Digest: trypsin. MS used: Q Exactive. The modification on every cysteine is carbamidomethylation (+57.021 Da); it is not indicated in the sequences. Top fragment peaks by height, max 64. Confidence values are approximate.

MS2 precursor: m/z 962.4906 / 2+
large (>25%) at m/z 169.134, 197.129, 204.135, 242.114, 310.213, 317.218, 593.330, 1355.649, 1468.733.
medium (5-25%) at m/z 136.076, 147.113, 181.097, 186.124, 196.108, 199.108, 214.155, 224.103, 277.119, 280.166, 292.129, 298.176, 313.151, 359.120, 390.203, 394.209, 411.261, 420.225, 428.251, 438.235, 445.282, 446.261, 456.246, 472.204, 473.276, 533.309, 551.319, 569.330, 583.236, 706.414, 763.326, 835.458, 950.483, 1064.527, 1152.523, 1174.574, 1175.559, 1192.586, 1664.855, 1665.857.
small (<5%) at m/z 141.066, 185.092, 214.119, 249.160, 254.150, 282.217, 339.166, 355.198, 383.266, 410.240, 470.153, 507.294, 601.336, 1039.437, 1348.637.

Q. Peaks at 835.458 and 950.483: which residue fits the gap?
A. The interval measures 115.025 and matches aspartate (D), residue mass 115.027.

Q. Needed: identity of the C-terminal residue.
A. Lysine, i.e. K.

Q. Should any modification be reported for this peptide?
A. No, nothing to report.

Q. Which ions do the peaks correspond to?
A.
136.076  imm Y
141.066  b2-H2O
147.113  y1
169.134  internal PV-CO
181.097  internal TP-H2O
186.124  y2-H2O
197.129  internal PV
199.108  internal TP
204.135  y2
242.114  b3-H2O
277.119  internal FE
280.166  internal TPV-H2O
292.129  internal YQ
298.176  internal TPV
310.213  internal PVI
317.218  y3
339.166  b4-H2O
359.120  internal NDE
390.203  internal EIF
411.261  internal TPVI
428.251  y4-H2O
438.235  b5-H2O
446.261  y4
456.246  b5
472.204  internal NDEI
473.276  internal PVIY
551.319  b6-H2O
569.330  b6
593.330  y5
601.336  internal PVIYQ
706.414  y6
835.458  y7
950.483  y8
1064.527  y9
1174.574  y10-H2O
1175.559  y10-NH3
1192.586  y10
1355.649  y11
1468.733  y12
1664.855  y14
1665.857  y14 13C

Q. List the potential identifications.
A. GTTPVIYQNDEIFEIGK
Match confidence: 99%

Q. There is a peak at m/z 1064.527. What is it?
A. It is y9 at m/z 1064.527: the last 9 residues (NDEIFEIGK), charge 1+.